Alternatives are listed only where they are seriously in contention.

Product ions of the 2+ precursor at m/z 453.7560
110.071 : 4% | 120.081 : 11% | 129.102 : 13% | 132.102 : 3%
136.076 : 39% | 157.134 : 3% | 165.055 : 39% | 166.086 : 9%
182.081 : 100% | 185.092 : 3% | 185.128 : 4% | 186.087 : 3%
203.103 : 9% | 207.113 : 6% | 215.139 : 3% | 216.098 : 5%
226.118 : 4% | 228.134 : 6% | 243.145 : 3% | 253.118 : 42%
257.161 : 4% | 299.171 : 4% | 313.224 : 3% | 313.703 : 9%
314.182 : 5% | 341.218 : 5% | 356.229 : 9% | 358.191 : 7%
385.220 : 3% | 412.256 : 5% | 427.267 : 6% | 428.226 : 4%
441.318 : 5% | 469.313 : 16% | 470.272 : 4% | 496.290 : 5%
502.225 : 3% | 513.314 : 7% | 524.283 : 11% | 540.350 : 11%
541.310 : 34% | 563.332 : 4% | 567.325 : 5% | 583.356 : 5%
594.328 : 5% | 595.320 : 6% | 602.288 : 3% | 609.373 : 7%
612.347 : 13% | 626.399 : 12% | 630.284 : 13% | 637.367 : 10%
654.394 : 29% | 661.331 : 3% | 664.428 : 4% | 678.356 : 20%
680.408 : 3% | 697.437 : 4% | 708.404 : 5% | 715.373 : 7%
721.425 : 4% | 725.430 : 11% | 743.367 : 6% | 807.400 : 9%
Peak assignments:
- y1+ +Y, 182.081
- y2+ +A, 253.118
- y7+, 721.425
- b2+ +AN, 186.087
- b3+ +K, 314.182
- b5+ +GG, 428.226
- b6+ +L, 541.310
- b7+ +I, 654.394
- b8+ +A, 725.430
- b6-NH3+, 524.283
- b7-NH3+, 637.367
- b8-NH3+, 708.404
- a6+, 513.314
- a7+, 626.399
- a8+, 697.437
- internal IA-CO, 157.134
- internal IA, 185.128
- internal GGL, 228.134
- internal NK, 243.145
- internal GGLI, 341.218
- internal KGGL, 356.229
- imm(Y), 136.076
Likeliest peptide: ANKGGLIAY (near certain, 99%)
Monoisotopic mass: 905.4971 Da
Matched intensity: 53%
Cleavages seen: 6 of 8
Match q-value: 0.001
From protein: Inositol polyphosphate 1-phosphatase (INPP1, P49441)
Location: 367-375
Protein's organism: Homo sapiens
Neutral mass: 905.497 Da
Stretches of unproven order: A1-N2

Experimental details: Species: Homo sapiens. Recorded for this sample: extract: HLA-I bound peptides (immunoprecipitation). Take into account that no protease digestion was applied to these peptides. Spectra were acquired by HCD fragmentation; the instrument was Orbitrap Fusion Lumos.